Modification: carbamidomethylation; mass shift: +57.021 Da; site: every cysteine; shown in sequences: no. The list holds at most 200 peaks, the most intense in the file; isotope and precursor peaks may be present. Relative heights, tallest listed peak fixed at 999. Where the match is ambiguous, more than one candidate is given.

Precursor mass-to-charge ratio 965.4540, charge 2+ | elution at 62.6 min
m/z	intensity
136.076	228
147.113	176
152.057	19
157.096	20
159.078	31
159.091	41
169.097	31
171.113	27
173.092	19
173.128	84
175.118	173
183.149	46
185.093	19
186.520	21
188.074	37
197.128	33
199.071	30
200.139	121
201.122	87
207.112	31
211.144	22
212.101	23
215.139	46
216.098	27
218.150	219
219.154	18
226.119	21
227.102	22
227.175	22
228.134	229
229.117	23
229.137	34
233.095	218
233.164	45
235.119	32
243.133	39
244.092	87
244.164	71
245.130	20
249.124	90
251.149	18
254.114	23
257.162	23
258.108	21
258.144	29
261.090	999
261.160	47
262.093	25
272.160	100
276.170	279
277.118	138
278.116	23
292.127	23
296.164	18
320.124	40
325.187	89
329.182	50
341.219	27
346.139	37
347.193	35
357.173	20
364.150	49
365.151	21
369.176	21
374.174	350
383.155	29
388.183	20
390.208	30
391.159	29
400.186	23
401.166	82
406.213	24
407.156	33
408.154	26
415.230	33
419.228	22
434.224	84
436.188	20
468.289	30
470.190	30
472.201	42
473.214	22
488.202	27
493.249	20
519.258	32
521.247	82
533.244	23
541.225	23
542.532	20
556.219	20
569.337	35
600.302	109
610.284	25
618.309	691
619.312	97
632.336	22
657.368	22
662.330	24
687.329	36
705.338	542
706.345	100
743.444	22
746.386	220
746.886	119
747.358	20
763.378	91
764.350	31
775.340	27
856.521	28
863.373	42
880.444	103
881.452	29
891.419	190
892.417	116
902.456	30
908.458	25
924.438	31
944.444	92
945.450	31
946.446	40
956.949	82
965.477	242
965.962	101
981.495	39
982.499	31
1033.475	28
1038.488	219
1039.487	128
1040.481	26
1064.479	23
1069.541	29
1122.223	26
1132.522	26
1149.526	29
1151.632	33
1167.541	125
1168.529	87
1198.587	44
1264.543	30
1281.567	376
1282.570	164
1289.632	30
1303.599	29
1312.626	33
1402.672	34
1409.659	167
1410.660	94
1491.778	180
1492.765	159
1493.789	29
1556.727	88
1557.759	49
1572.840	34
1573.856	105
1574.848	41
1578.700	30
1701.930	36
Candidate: MEIFKNEFWSPSSEAK [almost certain]
PTMs: none
Calculated monoisotopic mass: 1928.8978 Da
Precursor error: -2.3 ppm
Protein match: Rho GTPase-activating protein 25 (ARHGAP25, P42331)
Residues: 462-477
Taxon: Homo sapiens
Neutral mass: 1928.893 Da
Order taken from the database: M1-E2
Peak assignments:
* 147.113 = y1
* 218.150 = y2
* 347.193 = y3
* 434.224 = y4
* 618.309 = y6
* 705.338 = y7
* 891.419 = y8
* 1038.488 = y9
* 1167.541 = y10
* 1281.567 = y11
* 1556.727 = y13
* 261.090 = b2
* 374.174 = b3
* 521.247 = b4
* 763.378 = b6
* 1409.659 = b11
* 200.139 = y2-18
* 201.122 = y2-17
* 329.182 = y3-18
* 600.302 = y6-18
* 687.329 = y7-18
* 1149.526 = y10-18
* 1264.543 = y11-17
* 233.095 = a2
* 493.249 = a4
* 956.949 = precursor-17^2
* 157.096 = int SP-28
* 185.093 = int SP
* 215.139 = int EI-28
* 216.098 = int NE-28
* 233.164 = int IF-28
* 243.133 = int EI
* 244.092 = int NE
* 249.124 = int EF-28
* 261.160 = int IF
* 276.170 = int FK
* 277.118 = int EF
* 391.159 = int NEF
* 401.166 = int PSSE
* 472.201 = int PSSEA
* 519.258 = int FKNE
* 159.091 = imm(W)
* 219.154 = y2 isotope
* 262.093 = b2 isotope
* 619.312 = y6 isotope
* 706.345 = y7 isotope
* 892.417 = y8 isotope
* 1039.487 = y9 isotope
* 1282.570 = y11 isotope
* 1410.660 = b11 isotope

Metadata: Material from Homo sapiens was analysed. Sample details: clinical group: rheumatoid arthritis; material: CD4+ T cells; treatment: tocilizumab; time: 4 months; method: LC-MS/MS Q Exactive. The digestion used trypsin. Fragmentation used: HCD.